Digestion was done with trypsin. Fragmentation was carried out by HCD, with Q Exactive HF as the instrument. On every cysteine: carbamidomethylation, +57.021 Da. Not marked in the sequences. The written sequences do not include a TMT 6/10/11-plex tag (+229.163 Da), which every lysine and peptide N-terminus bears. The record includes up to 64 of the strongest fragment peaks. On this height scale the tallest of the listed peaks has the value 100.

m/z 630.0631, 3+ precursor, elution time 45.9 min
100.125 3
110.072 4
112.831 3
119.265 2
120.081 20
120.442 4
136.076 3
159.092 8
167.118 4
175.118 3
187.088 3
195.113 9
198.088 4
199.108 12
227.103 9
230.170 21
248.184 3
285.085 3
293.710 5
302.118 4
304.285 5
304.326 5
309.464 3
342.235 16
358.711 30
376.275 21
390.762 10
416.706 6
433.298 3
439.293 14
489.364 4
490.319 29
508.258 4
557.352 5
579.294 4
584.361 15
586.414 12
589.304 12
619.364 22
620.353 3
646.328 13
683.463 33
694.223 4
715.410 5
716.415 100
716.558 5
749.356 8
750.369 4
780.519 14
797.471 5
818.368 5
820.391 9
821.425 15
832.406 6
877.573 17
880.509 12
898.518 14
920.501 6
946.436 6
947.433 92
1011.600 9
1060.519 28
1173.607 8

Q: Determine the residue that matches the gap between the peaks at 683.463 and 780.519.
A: Observed difference: 97.056. Matching residue: proline (P). Residue mass: 97.053.

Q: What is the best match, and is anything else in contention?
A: SGPIVGGTLPPPPIK
Confidence in the match: very strong, 99%
Could also be: -

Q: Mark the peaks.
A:
y_1	376.275
y_2	489.364
y_3	586.414
y_3^2	293.710
y_4	683.463
y_4^2	342.235
y_5	780.519
y_5^2	390.762
y_6	877.573
y_6^2	439.293
b_4	584.361
b_7	797.471
b_8	898.518
b_9	1011.600
b_8-H2O	880.509
tag ion	230.170
Another precursor seems to contribute: ETEGWDILPENK [z=3] - y_2 490.319, b_3 589.304, y_3 619.364, b_4 646.328, y_4 716.415, b_5 832.406, b_6 947.433, b_7 1060.519